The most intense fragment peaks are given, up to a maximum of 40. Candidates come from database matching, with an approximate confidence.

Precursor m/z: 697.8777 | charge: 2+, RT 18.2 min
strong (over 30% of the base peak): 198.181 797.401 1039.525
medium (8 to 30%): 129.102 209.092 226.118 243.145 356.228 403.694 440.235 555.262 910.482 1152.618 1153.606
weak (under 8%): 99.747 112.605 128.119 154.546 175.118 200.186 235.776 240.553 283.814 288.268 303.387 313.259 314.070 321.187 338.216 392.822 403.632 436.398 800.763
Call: NKIEINKDQHR 99%
PTMs: none; Elemental formula: C58H99N21O19; Calculated monoisotopic mass: 1393.7426 Da; Precursor mass error: -1.3 ppm; Intensity explained: 56%; Protein's organism: Schistosoma mansoni; Neutral mass: 1393.741 Da
Explained peaks: 175.118 y1+ +R; 440.235 y3+ +QH; 555.262 y4+ +D; 797.401 y6+ +NK; 910.482 y7+ +I; 1039.525 y8+ +E; 1152.618 y9+ +I; 243.145 b2+ +NK; 356.228 b3+ +I; 226.118 b2-NH3+; 338.216 b3-H2O+

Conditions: The sample comes from Schistosoma mansoni. The sample: material: esophageal fragment of adult worm; time: adult, 45 days after mouse infection. Digested with trypsin. Acquisition instrument: Q Exactive HF.